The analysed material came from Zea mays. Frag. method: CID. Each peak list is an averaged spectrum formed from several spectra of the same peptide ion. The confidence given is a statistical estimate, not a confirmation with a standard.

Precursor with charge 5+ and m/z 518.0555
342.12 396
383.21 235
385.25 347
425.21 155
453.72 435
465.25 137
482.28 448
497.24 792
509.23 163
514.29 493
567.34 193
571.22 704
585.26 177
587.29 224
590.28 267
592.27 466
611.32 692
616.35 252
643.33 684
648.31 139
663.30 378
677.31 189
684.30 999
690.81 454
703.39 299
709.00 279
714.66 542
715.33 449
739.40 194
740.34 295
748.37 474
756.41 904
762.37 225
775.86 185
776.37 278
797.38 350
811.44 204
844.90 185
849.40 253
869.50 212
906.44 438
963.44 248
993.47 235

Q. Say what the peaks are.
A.
internal PED 342.12
y3 383.21
y7++ 425.21
y8++ 453.72
y4-NH3 465.25
y4 482.28
y9++ 497.24
y10++ 590.28
internal PEDLH 592.27
y5 611.32
internal PEDLHA 663.30
y12++ 690.81
y19+++ 714.66
y13++ 740.34
y6 748.37
y14++ 775.86
y14++ isotope 776.37
b14++ 797.38
y8 906.44
y9 993.47

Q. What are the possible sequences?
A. YAPLPEDLHAVSNWSGTHEVHAR (99%)

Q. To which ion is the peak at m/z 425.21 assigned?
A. m/z 425.21 is assigned as y7++, that is, the last 7 residues (THEVHAR), charge 2+.

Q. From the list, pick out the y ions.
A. y3, y4, y5, y6, y7, y8, y9, y10, y12, y13, y14 and y19.

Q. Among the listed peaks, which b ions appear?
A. b14.